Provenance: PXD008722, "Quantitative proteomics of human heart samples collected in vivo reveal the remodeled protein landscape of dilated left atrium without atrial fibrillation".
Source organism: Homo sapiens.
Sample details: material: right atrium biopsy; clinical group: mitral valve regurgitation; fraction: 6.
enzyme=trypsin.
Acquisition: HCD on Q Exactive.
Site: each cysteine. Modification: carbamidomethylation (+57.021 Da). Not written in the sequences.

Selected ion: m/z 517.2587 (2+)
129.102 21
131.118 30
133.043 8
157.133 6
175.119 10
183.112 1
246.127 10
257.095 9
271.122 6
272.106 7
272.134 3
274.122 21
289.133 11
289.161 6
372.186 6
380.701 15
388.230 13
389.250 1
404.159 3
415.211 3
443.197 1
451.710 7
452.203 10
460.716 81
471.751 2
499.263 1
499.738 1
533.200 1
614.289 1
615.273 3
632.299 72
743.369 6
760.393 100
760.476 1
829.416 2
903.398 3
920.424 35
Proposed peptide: ICKDEVNR
Estimated confidence: near certain
Alternatives: none
PTMs: only the fixed ones | Molecular formula: C41H72N14O15S | Mass error: +0.6 ppm | Share of listed intensity explained: 82% | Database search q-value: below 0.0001 | From protein: Dystrophin (DMD, P11532) | Location: 872-879 | Species: Homo sapiens | Observed mass: 1032.503 Da | Order taken from the database: D4-E5
Peak labels: 175.119 (y1); 289.161 (y2); 388.230 (y3); 632.299 (y5); 760.393 (y6); 380.701 (y6(2+)); 920.424 (y7); 460.716 (y7(2+)); 274.122 (b2); 272.134 (y2-NH3); 499.263 (y4-H2O); 614.289 (y5-H2O); 615.273 (y5-NH3); 743.369 (y6-NH3); 372.186 (y6-NH3(2+)); 903.398 (y7-NH3); 451.710 (y7-H2O(2+)); 452.203 (y7-NH3(2+)); 246.127 (a2); 289.133 (int(CK)); 404.159 (int(CKD)); 533.200 (int(CKDE)); 133.043 (immonium C(cam))